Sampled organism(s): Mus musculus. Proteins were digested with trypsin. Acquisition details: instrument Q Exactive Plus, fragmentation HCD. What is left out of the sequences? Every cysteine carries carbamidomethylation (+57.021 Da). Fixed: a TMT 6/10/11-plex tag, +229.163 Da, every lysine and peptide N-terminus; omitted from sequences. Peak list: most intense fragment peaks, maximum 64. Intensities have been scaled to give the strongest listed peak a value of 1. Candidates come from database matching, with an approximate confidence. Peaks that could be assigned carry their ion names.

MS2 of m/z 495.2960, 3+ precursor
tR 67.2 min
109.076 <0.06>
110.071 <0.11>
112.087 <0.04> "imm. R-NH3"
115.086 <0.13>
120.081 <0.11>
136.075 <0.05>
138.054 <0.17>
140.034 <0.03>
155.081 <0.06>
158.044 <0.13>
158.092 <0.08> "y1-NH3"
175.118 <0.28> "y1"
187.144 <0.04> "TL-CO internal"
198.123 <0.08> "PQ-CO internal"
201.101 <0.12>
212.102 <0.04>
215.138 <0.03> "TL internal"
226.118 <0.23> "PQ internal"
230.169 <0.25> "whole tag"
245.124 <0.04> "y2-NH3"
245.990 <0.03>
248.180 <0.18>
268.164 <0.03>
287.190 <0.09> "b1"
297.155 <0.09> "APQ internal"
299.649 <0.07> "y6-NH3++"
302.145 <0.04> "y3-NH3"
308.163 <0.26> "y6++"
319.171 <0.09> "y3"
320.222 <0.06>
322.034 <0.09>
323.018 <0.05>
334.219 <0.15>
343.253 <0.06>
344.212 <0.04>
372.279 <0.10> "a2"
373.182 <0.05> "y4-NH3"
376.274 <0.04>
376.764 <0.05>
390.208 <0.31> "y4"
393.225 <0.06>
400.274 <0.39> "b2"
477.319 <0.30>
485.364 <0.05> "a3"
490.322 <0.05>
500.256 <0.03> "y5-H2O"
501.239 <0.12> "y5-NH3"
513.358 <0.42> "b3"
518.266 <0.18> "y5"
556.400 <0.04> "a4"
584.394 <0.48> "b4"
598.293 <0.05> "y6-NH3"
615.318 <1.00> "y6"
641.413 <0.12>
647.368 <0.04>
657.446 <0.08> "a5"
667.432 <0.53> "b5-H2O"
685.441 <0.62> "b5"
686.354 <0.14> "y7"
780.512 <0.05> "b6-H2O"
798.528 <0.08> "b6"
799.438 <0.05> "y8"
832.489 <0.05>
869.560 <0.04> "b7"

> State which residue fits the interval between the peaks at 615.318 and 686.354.
Gap 71.036: alanine (A), residue mass 71.037.

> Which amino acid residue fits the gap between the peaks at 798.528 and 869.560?
gap=71.032; residue=alanine (A); residue mass=71.037

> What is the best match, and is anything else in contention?
GILATLAPQAGSR
Estimated probability: 0.99

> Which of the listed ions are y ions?
y1, y3, y4, y5, y6, y7 and y8.

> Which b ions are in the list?
b1, b2, b3, b4, b5, b6 and b7.

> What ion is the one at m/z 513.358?
The peak at m/z 513.358 comes from b3, that is, the first 3 residues (GIL), charge 1+.